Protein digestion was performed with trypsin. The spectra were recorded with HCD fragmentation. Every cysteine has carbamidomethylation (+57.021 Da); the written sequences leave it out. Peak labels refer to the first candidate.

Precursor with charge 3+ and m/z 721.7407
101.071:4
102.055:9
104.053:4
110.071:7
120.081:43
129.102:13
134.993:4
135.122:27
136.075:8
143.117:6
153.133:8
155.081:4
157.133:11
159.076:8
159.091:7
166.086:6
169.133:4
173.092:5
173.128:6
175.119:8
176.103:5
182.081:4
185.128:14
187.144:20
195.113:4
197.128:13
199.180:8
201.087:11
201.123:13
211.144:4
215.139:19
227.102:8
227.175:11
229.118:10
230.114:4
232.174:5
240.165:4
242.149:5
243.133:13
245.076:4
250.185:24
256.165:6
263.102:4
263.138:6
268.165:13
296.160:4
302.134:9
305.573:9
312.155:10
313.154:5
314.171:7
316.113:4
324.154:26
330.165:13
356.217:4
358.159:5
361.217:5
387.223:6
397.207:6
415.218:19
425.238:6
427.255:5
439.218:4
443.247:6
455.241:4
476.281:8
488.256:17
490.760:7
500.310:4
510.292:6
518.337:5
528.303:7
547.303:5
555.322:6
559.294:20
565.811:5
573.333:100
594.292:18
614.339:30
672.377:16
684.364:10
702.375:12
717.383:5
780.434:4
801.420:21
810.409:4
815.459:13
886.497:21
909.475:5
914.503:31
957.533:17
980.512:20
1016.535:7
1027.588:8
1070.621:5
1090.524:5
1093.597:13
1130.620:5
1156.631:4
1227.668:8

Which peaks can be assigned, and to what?
y1 = 153.133; y2 = 250.185; y4 = 476.281; y5 = 573.333; y6 = 702.375; y7 = 815.459; y8 = 886.497; y9 = 957.533; y10 = 1070.621; b5 = 518.337; b7 = 780.434; b8 = 909.475; b8(2+) = 455.241; b9 = 980.512; b9(2+) = 490.760; b10 = 1093.597; b10(2+) = 547.303; y1-H2O = 135.122; y2-H2O = 232.174; y3-H2O = 361.217; y5-H2O = 555.322; y6-H2O = 684.364; a2 = 143.117; LAA internal = 256.165; EAI-H2O internal = 296.160; EAI internal = 314.171; DEA internal = 316.113; EPP internal = 324.154; EAIL internal = 427.255; imm(E) = 102.055; imm(F) = 120.081

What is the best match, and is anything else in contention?
GLK(+6)NVFDEAILAALEPPEPK(+6) [firm]

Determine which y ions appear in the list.
y1, y2, y4, y5, y6, y7, y8, y9 and y10.